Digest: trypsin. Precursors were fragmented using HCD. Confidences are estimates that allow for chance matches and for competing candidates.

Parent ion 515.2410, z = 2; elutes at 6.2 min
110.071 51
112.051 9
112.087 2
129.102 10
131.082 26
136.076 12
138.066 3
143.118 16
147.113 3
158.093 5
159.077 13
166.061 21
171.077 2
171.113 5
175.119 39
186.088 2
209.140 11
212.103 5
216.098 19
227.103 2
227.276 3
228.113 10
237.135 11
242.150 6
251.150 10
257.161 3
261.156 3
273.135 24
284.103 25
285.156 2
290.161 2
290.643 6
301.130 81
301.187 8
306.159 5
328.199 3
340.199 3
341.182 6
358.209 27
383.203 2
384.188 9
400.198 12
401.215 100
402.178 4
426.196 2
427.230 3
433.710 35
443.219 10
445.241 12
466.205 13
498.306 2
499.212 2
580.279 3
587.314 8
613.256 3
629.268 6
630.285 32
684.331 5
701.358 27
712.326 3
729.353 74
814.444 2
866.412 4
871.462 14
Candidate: YHVNDPER
Estimated confidence: 99%
Molecular formula: C44H64N14O15
Intensity explained: 61%
Backbone bonds with an ion: 5 of 7
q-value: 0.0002
Residues whose order the peaks leave open: N4-D5, P6-E7
Annotation: y3 = 401.215, b2 = 301.130, y6 = 729.353, immonium H = 110.071, y1 = 175.119, y7++ = 433.710, y5 = 630.285, a2 = 273.135, int HVND = 466.205, b3 = 400.198, immonium Y = 136.076, int HV-CO = 209.140, int HV = 237.135, y3-NH3 = 384.188, b5 = 629.268, y1-NH3 = 158.093, y7 = 866.412, y6-NH3 = 712.326, y5-NH3 = 613.256, y3-H2O = 383.203, int PE = 227.103, immonium R-NH3 = 112.087, y4-NH3 = 499.212, int VNDP = 426.196